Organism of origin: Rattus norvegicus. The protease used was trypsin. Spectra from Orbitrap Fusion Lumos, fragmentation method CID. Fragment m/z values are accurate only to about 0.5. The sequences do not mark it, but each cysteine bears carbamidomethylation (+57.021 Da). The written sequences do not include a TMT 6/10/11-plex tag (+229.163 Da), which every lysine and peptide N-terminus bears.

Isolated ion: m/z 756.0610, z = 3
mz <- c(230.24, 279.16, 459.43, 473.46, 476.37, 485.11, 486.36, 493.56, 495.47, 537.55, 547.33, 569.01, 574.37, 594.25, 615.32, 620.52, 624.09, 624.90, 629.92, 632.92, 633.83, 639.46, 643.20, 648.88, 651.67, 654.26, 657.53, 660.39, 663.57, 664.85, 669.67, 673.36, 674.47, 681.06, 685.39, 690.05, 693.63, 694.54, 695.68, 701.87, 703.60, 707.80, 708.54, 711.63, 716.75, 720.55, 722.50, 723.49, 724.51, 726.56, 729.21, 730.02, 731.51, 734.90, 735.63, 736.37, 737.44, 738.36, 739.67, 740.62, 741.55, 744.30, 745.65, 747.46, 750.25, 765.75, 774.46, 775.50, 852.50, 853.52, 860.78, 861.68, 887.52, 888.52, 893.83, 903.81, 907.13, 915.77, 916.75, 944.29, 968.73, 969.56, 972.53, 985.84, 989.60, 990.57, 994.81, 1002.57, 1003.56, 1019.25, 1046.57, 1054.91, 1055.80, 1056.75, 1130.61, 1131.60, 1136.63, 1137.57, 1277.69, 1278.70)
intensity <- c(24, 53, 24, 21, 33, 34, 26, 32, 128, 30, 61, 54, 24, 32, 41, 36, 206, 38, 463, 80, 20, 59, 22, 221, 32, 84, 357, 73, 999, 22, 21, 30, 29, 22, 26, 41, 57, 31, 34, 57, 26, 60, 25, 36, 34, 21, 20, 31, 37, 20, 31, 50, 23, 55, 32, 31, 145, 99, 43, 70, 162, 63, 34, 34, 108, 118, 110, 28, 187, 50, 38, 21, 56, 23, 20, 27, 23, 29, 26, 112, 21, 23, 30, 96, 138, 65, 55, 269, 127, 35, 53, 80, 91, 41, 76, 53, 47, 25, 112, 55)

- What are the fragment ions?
  279.16,y(2) +PY
737.44,y(4) +KT
852.50,y(5) +D
989.60,y(6) +H
495.47,y(6)^2
1136.63,y(7) +F
632.92,y(8)^2 +Q
547.33,b(3) +TSE
660.39,b(4) +L
774.46,b(5) +N
887.52,b(6) +L
1002.57,b(7) +D
1130.61,b(8) +Q
1277.69,b(9) +F
765.75,b(11)^2 +HD
944.29,b(12)^2 +K
629.92,b(12)^3
663.57,b(13)^3 +T
972.53,y(6)-NH3
985.84,b(13)-H2O^2
657.53,b(13)-H2O^3
750.25,precursor-H2O^3
775.50,b(5) 13C
853.52,y(5) 13C
888.52,b(6) 13C
990.57,y(6) 13C
1003.56,b(7) 13C
1131.60,b(8) 13C
1137.57,y(7) 13C
1278.70,b(9) 13C

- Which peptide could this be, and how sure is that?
    TSELNLDQFHDKTPY (confidence 99%)

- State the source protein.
  Calnexin (Canx, P35565), residues 172 to 186.

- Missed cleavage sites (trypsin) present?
  missed=1; after K12.

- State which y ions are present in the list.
  y2, y4, y5, y6, y7 and y8.